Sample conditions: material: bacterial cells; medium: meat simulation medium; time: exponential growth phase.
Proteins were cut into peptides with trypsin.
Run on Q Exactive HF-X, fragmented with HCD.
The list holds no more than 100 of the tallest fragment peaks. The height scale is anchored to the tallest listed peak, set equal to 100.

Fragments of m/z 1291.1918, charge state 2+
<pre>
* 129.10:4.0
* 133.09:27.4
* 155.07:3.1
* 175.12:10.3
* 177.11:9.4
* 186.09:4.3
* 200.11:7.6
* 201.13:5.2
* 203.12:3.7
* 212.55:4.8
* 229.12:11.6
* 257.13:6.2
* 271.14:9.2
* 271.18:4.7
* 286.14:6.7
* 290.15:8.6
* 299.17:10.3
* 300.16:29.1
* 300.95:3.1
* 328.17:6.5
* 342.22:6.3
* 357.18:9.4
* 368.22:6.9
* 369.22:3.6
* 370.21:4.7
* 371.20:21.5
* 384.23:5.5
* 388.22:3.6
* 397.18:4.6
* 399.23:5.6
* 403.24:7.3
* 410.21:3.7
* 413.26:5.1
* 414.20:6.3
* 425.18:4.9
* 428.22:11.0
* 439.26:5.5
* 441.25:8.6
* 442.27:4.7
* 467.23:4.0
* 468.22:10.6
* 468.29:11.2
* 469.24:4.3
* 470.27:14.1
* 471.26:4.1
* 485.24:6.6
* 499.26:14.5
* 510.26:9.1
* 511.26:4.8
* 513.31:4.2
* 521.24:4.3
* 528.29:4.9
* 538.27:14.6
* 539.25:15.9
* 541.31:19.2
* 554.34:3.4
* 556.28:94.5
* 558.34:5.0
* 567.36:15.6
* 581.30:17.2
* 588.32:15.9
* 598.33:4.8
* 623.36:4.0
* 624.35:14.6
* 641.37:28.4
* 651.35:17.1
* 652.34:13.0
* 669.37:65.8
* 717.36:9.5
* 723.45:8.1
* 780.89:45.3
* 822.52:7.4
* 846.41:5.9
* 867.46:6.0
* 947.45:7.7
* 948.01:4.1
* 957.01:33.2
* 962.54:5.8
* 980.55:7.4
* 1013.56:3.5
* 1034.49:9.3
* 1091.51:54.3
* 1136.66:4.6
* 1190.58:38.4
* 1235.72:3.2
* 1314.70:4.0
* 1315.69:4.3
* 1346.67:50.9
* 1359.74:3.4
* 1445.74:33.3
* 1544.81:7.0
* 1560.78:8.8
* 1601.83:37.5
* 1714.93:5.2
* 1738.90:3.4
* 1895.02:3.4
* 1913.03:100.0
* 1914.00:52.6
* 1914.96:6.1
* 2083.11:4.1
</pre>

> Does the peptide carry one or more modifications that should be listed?
No modification to report.

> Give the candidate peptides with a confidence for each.
DLAAQGIPTLGVVGVVGSTEEGQIDR [99%]

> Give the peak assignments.
175.12 (y1), 186.09 (int QG), 200.11 (int AQ), 201.13 (a2), 229.12 (b2), 257.13 (int AQG), 271.14 (int AAQ), 290.15 (y2), 299.17 (int QGI), 300.16 (b3), 328.17 (int AAQG), 357.18 (int QID), 369.22 (int GIPT), 370.21 (int AQGI), 371.20 (b4), 384.23 (int LAAQ), 403.24 (y3), 414.20 (int GQID), 428.22 (int EGQI), 468.29 (int PTLGV), 471.26 (a5), 499.26 (b5), 528.29 (a6), 538.27 (b6-H2O), 539.25 (b6-NH3), 556.28 (b6), 567.36 (int PTLGVV), 588.32 (y5), 641.37 (a7), 651.35 (b7-H2O), 652.34 (b7-NH3), 669.37 (b7), 717.36 (y6), 846.41 (y7), 867.46 (b9), 947.45 (y8), 948.01 (y19-H2O^2), 957.01 (y19^2), 962.54 (b10-H2O), 980.55 (b10), 1013.56 (y20^2), 1034.49 (y9), 1091.51 (y10), 1190.58 (y11), 1235.72 (b13), 1346.67 (y13), 1445.74 (y14), 1544.81 (y15), 1601.83 (y16), 1714.93 (y17), 1895.02 (y19-H2O), 1913.03 (y19)

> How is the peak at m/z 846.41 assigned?
The peak at m/z 846.41 is y7: the last 7 residues (EEGQIDR), charge 1+.

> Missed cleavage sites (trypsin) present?
No, none.

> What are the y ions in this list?
y1, y2, y3, y5, y6, y7, y8, y9, y10, y11, y13, y14, y15, y16, y17, y19 and y20.